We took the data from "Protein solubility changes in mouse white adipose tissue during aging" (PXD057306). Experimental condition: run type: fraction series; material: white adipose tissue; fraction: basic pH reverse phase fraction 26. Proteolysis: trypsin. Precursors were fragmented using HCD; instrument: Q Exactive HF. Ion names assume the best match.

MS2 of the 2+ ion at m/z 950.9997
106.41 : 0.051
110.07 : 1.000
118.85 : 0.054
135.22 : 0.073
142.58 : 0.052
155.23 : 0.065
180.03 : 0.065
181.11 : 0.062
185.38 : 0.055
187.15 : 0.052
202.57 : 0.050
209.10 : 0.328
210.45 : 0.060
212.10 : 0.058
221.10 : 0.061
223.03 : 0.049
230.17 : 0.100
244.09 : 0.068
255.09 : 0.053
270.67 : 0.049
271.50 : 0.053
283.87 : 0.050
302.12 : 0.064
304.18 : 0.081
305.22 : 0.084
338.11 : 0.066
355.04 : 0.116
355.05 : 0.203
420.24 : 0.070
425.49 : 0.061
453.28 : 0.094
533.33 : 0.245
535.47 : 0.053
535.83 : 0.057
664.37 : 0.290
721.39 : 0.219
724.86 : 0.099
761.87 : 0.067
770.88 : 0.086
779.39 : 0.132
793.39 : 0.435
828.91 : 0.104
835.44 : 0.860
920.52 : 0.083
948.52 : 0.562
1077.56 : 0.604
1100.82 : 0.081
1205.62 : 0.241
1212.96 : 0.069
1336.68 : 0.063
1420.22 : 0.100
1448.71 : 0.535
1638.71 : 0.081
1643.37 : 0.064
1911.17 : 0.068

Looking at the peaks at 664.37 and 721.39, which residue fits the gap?
The gap is 57.02, which matches glycine (G), residue mass 57.02.

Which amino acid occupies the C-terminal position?
Residue: leucine or isoleucine (L/I).

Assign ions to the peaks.
y4 at 453.28 | b1 +[+304.2071]-D at 420.24 | b2 +L at 533.33 | b3 +M at 664.37 | b4 +G at 721.39 | b5 +N at 835.44 | b6 +I at 948.52 | b7 +E at 1077.56 | b8 +Q at 1205.62 | b10 +NE at 1448.71 | b11++ +H at 793.39 | b12++ +A at 828.91 | a6 at 920.52 | internal HA-CO at 181.11 | internal HA at 209.10 | internal NE at 244.09 | Imm-H at 110.07 | tag ion at 305.22

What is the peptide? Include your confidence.
[+304.2071]-DLMGNIEQNEHAII (prob. 99%)

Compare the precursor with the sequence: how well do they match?
Computed m/z 950.9915, giving +8.6 ppm error.

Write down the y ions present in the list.
y4.

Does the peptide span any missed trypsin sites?
None present.